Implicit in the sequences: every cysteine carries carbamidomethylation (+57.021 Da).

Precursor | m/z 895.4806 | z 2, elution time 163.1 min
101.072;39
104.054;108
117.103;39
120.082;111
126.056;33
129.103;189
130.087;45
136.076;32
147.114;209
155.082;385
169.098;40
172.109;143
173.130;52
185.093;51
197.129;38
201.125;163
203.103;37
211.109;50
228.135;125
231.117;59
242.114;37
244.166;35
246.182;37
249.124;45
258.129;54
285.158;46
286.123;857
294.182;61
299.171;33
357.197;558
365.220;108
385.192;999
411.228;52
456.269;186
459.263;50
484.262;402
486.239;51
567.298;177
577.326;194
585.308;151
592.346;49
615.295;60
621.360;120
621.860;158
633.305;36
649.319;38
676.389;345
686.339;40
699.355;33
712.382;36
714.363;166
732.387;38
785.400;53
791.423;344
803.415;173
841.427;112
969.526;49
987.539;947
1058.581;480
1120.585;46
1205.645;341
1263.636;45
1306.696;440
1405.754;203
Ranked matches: {"PGMVVTFAPVN(deam)VTTEVK": 0.99}
Modifications: deamidation on N11
Precursor error: +7.5 ppm
Intensity explained: 84%
Backbone bonds with an ion: 12 of 16
Stretches of unproven order: P1-G2, P9-V10, T13-E15
Fragment annotation:
101.072;39 unknown
104.054;108 imm(M)
117.103;39 unknown
120.082;111 imm(F)
126.056;33 unknown
129.103;189 y1-H2O
130.087;45 y1-NH3
136.076;32 unknown
147.114;209 y1
155.082;385 b2
169.098;40 AP internal
172.109;143 unknown
173.130;52 VT-CO internal
185.093;51 TT-H2O internal
197.129;38 PV internal
201.125;163 VT internal
203.103;37 TT internal
211.109;50 unknown
228.135;125 unknown
231.117;59 MV internal
242.114;37 unknown
244.166;35 unknown
246.182;37 y2
249.124;45 TF internal
258.129;54 a3
285.158;46 unknown
286.123;857 b3
294.182;61 unknown
299.171;33 unknown
357.197;558 a4
365.220;108 unknown
385.192;999 b4
411.228;52 PVN(deam)V internal
456.269;186 a5
459.263;50 unknown
484.262;402 b5
486.239;51 unknown
567.298;177 b6-H2O
577.326;194 y5
585.308;151 b6
592.346;49 unknown
615.295;60 unknown
621.360;120 unknown
621.860;158 unknown
633.305;36 unknown
649.319;38 unknown
676.389;345 y6
686.339;40 unknown
699.355;33 unknown
712.382;36 unknown
714.363;166 b7-H2O
732.387;38 b7
785.400;53 b8-H2O
791.423;344 y7
803.415;173 b8
841.427;112 unknown
969.526;49 y9-H2O
987.539;947 y9
1058.581;480 y10
1120.585;46 unknown
1205.645;341 y11
1263.636;45 unknown
1306.696;440 y12
1405.754;203 y13

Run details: The analysed material came from Homo sapiens. The sample: method: Q Exactive, LC-MS/MS. Proteins were digested with trypsin. Fragmented using HCD.